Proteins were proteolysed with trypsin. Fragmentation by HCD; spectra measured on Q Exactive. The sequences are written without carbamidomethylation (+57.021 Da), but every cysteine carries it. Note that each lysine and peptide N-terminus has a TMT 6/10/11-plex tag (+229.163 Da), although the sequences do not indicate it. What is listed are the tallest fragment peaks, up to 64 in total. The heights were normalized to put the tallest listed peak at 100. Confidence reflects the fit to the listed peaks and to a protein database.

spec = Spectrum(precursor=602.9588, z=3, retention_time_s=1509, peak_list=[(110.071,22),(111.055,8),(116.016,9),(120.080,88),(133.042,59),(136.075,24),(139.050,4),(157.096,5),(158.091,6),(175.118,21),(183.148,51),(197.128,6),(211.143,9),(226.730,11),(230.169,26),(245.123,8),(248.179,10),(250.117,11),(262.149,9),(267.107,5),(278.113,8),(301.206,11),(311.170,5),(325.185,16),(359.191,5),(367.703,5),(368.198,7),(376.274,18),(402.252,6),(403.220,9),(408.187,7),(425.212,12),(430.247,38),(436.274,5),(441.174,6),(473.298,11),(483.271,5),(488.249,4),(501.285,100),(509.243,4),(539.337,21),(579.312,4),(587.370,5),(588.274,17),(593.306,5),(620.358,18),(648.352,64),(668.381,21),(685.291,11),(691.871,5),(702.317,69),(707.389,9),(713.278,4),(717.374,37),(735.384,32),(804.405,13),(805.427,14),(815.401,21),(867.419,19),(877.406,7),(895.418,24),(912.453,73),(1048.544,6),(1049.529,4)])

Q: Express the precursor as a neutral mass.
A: In daltons, 1805.855, from (m/z − 1.00728) × 3.

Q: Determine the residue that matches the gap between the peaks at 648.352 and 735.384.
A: A residue mass of 87.032, that of serine (S), matches the observed gap of 87.032.

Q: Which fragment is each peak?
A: {"imm(F)": 120.080, "imm(C(cam))": 133.042, "imm(Y)": 136.075, "y1-NH3+": 158.091, "y1+": 175.118, "int(PI-CO)": 183.148, "int(PI)": 211.143, "tag ion": 230.169, "y2-NH3+": 245.123, "int(NY-CO)": 250.117, "y2+": 262.149, "int(NY)": 278.113, "b1+": 301.206, "int(PIN)": 325.185, "a2+": 402.252, "y3-NH3+": 408.187, "y3+": 425.212, "b2+": 430.247, "int(NYY)": 441.174, "b3-H2O+": 483.271, "int(PINY)": 488.249, "b3+": 501.285, "y4+": 588.274, "a4+": 620.358, "b4+": 648.352, "y5-NH3+": 685.291, "y5+": 702.317, "a5+": 707.389, "b5-H2O+": 717.374, "b5+": 735.384, "y6+": 815.401, "a6+": 867.419, "b6-H2O+": 877.406, "b6+": 895.418, "y7+": 912.453}

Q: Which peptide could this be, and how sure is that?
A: AEAFSCPINYYSR [99%]

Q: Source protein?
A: Glyoxylate/hydroxypyruvate reductase A HPR2 (HPR2, Q9CA90), residues 163 to 175.

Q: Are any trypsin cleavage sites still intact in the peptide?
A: It has none.